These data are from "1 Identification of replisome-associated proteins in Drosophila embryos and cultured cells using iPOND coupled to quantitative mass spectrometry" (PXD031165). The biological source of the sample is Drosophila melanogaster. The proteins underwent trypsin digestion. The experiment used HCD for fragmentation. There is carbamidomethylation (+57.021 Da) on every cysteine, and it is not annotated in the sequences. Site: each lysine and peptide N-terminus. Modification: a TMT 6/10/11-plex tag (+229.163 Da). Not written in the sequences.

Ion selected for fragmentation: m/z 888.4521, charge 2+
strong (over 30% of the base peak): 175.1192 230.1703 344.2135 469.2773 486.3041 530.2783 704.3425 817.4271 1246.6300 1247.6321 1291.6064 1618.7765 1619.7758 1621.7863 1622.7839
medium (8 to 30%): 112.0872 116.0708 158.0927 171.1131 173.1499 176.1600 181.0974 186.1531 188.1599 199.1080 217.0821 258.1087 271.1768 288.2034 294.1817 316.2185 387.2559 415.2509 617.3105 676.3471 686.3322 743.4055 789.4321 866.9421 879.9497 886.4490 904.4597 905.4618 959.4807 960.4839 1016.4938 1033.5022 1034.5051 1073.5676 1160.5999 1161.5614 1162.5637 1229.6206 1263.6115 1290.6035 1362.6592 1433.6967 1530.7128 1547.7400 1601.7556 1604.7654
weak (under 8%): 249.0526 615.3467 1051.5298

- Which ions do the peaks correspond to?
  112.0872: R-NH3 immonium | 158.0927: y1-NH3 | 171.1131: internal PT-CO | 175.1192: y1 | 181.0974: internal PT-H2O | 199.1080: internal PT | 217.0821: internal SE | 230.1703: whole tag | 258.1087: internal EQ | 271.1768: y2-NH3 | 288.2034: y2 | 316.2185: a1 | 344.2135: b1 | 387.2559: a2 | 415.2509: b2 | 469.2773: y4-NH3 | 486.3041: y4 | 530.2783: b3 | 615.3467: y5 | 617.3105: b4 | 676.3471: a5 | 686.3322: b5-H2O | 704.3425: b5 | 743.4055: y6 | 789.4321: a6 | 817.4271: b6 | 886.4490: b7-H2O | 904.4597: b7 | 905.4618: b7 iso1 | 959.4807: y8 | 1033.5022: b8 | 1034.5051: b8 iso1 | 1161.5614: b9 | 1246.6300: y11 | 1290.6035: b10

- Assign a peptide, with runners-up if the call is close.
  1. NADSSLSEQEPTLR, confident, 99%